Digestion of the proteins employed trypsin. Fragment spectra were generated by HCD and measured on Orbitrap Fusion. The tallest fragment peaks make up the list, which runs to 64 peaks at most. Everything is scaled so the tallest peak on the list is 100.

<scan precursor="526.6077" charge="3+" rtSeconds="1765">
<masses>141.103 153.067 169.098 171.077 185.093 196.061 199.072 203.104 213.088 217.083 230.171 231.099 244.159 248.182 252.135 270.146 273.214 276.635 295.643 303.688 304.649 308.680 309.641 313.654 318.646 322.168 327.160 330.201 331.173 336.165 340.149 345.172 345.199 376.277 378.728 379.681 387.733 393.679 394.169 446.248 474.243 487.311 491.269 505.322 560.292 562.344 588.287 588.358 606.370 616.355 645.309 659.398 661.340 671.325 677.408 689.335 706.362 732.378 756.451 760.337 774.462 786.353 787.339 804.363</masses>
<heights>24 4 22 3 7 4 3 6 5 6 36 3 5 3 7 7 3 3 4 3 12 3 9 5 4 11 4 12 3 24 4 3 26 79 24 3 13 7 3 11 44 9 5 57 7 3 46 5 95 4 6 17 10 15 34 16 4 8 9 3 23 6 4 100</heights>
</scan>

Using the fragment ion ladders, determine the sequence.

Precursor m/z 526.6077 at 3+ works out to 1576.801 Da neutral mass.

y series (read from the C-terminus; start 19.018, water plus a proton):
y1 376.277: +357.259 = K(+229.16)
y2 505.322: +129.045 = E
y3 606.370: +101.048 = T
y4 677.408: +71.038 = A
y5 774.462: +97.054 = P
Subtract the last y ion from the whole peptide (MH+): 803.35 = a gap, left open

In the b series, reading runs from the N-terminus and begins at a proton (1.007):
b1 345.199: +344.192 = D with the terminal +229.16
b2 474.243: +129.044 = E
b3 588.287: +114.044 = N
b4 689.335: +101.048 = T
b5 804.363: +115.028 = D

The match is the peptide [TMT6plex]-DENTDPATEK[TMT6plex]. Its calculated mass is 1576.799 Da.

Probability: 0.99
Fragment matches: 141.103 = internal-PA-CO, 169.098 = internal-PA, 185.093 = internal-DP-CO, 199.072 = internal-TD-H2O, 203.104 = internal-TE-CO, 213.088 = internal-DP, 217.083 = internal-TD, 230.171 = intact tag, 231.099 = internal-TE, 244.159 = y2-H2O^2, 252.135 = internal-PAT-H2O, 270.146 = internal-PAT, 303.688 = y3^2, 330.201 = y4-H2O^2, 345.199 = b1, 376.277 = y1, 378.728 = y5-H2O^2, 387.733 = y5^2, 446.248 = a2, 474.243 = b2, 487.311 = y2-H2O, 505.322 = y2, 560.292 = a3, 588.287 = b3, 588.358 = y3-H2O, 606.370 = y3, 659.398 = y4-H2O, 661.340 = a4, 671.325 = b4-H2O, 677.408 = y4, 689.335 = b4, 756.451 = y5-H2O, 774.462 = y5, 786.353 = b5-H2O, 787.339 = b5-NH3, 804.363 = b5